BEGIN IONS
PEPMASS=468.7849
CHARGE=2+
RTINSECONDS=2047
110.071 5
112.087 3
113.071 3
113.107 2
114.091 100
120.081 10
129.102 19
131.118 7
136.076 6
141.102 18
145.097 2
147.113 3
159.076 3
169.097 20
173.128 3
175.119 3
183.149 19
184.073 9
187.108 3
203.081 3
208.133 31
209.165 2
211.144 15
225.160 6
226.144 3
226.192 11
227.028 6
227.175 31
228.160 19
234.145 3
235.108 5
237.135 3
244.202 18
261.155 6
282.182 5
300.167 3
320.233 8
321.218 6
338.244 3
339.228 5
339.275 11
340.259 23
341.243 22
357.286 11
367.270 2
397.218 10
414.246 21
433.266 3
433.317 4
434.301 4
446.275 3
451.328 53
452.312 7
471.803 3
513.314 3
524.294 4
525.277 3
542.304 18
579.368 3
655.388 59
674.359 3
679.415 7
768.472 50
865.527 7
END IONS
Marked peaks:
112.087	Imm-R-NH3
129.102	y1-H2O
141.102	a2
147.113	y1
169.097	b2
234.145	y2
282.182	b3
433.266	y8++
655.388	y6
768.472	y7
865.527	y8
Matches:
1. APLAPRPSK | very strong, 98%
Mods: none; Monoisotopic mass: 935.5553 Da; Precursor error: -0.0 ppm; Protein match: Coiled-coil domain-containing glutamate-rich protein 2 (CCER2, I3L3R5); Location: 24-32; Protein's organism: Homo sapiens

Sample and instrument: Source species: Homo sapiens. Conditions of this sample: material: lung tumor tissue; clinical group: non-small cell lung carcinoma; extract: MHC class I immunoprecipitation (W6/32), eluted peptides. Digestion protocol: none (no protease). The mass spectrometer was orbitrap.